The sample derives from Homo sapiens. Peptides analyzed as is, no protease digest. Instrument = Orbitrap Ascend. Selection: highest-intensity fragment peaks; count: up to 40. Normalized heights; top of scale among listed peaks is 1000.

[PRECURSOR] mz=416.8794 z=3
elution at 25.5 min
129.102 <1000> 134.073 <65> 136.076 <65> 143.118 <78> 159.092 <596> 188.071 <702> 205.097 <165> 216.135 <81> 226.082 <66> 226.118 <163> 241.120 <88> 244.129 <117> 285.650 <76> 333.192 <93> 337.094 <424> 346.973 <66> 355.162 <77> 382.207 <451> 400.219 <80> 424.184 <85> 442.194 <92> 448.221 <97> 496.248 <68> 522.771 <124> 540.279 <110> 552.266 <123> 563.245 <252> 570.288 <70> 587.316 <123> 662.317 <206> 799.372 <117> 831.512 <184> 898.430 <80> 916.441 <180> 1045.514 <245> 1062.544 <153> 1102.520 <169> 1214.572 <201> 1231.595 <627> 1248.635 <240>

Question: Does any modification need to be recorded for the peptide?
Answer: No, nothing to report.

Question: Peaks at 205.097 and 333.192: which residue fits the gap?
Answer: The gap comes to 128.095. The residue that fits is lysine (K), residue mass 128.095.

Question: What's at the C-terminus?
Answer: W (tryptophan).

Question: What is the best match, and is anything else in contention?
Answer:
1. KENSKVDDKW	high, 99%

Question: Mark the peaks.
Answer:
imm W 159.092
y1 205.097
b2-NH3 241.120
b5-NH3++ 285.650
y2 333.192
b3-NH3 355.162
b4-NH3 442.194
y3 448.221
y8++ 496.248
b9++ 522.771
y4 563.245
b5-NH3 570.288
b5 587.316
y5 662.317
b8-H2O 898.430
b8 916.441
y9-H2O 1102.520

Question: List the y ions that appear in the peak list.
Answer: y1, y2, y3, y4, y5 and y8.